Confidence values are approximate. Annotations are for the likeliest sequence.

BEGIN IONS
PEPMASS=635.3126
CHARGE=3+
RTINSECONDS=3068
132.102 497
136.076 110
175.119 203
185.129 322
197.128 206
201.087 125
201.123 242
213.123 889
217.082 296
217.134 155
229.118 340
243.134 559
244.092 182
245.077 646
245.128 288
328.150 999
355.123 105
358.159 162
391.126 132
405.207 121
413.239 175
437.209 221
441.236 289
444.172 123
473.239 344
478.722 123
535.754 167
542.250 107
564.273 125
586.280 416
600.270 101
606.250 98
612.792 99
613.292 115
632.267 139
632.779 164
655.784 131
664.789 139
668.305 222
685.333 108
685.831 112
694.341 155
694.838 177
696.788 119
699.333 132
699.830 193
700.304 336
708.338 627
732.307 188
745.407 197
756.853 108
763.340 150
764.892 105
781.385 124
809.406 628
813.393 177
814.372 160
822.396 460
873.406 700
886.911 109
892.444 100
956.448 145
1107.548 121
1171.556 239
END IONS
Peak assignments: y1 +L (132.10), b8 (763.34), b11^2+ +LGH (535.75), b12 +T (1171.56), b12^2+ (586.28), b14^2+ +PF (708.34), b15^2+ +I (764.89), b16^2+ +D (822.40), b17^2+ +E (886.91), y2-18 (243.13), y3-18 (358.16), b7-17 (632.27), b12-64 (1107.55), b14-18^2+ (699.33), b14-17^2+ (699.83), b16-18^2+ (813.39), int PFID (473.24)
Possible sequences:
- KSM(ox)AASGNLGHTPFIDEL, 90%
Chemical formula: C82H130N22O28S
Calculated monoisotopic mass: 1902.9146 Da
Precursor mass error: +0.7 ppm
Cleavages seen: 7 of 17
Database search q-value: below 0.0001
Precursor neutral mass: 1902.916 Da

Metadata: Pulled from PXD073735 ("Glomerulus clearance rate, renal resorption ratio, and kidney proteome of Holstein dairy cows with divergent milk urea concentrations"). Sample organism: Bos taurus. Recorded for this sample: strain: German Holstein; material: kidney cortex and medulla; medium: total mixed ration, 15% crude protein. Peptides were generated by digestion with trypsin. Acquisition instrument: Q Exactive HF.